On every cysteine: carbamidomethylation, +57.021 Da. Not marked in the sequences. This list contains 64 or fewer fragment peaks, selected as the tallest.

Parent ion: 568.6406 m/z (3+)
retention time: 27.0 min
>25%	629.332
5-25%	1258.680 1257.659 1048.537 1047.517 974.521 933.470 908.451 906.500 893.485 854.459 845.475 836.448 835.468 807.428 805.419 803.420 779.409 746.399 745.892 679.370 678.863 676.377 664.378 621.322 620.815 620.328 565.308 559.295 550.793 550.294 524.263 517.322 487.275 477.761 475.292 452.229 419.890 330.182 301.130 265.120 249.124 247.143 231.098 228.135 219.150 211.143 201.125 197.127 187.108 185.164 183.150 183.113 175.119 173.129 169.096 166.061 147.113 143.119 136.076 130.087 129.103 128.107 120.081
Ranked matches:
1) VTFVPINQESNATKR - almost certain, 99%
PTMs: none; Chemical formula: C74H122N22O24; Monoisotopic mass: 1702.9002 Da; Precursor mass error: -0.2 ppm; Share of listed intensity explained: 43%; Cleavages seen: 9 of 14
Fragment assignments: 175.119 (y1 +R) | 475.292 (y4 +ATK) | 676.377 (y6 +SN) | 805.419 (y7 +E) | 933.470 (y8 +Q) | 1047.517 (y9 +N) | 524.263 (y9++) | 1257.659 (y11 +PI) | 629.332 (y11++) | 678.863 (y12++ +V) | 201.125 (b2 +VT) | 620.328 (y11-H2O++) | 620.815 (y11-NH3++) | 183.113 (b2-H2O) | 330.182 (b3-H2O) | 173.129 (a2) | 120.081 (imm. F) | 621.322 (y11-NH3++ isotope) | 679.370 (y12++ isotope)

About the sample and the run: Protein digestion was performed with trypsin. Instrument used: LTQ Orbitrap Elite. Fragmentation used: HCD.